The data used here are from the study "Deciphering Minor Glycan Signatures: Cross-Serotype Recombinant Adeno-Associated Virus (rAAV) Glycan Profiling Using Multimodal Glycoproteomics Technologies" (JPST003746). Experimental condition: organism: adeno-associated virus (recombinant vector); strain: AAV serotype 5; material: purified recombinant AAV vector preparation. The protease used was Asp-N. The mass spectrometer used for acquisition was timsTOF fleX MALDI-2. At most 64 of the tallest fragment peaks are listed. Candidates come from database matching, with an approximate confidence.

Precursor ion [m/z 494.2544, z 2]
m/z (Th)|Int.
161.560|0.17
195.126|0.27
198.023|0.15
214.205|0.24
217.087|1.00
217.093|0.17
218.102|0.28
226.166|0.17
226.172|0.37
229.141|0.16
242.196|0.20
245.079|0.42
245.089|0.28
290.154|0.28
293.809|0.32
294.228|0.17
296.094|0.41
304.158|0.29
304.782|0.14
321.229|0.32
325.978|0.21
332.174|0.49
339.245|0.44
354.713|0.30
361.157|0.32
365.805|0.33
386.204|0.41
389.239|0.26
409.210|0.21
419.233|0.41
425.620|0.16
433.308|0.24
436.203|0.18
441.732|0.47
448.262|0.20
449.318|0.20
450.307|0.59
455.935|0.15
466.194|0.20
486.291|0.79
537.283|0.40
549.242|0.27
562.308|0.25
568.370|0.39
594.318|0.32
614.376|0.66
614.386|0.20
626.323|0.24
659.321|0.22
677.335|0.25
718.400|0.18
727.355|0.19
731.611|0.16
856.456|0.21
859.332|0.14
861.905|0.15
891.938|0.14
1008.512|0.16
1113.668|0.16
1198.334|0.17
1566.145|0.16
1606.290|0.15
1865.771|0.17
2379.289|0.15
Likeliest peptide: DEEKPKIE - strong, 90%
Modifications: none | Chemical formula: C42H70N10O17 | Calculated monoisotopic mass: 986.4920 Da | Explained intensity: 10% | Order not fixed by the main ion series: D1-E2, I7-E8
Fragment ions:
  245.08 b2
  389.24 y3
  486.29 y4
  614.39 y5
  727.36 b6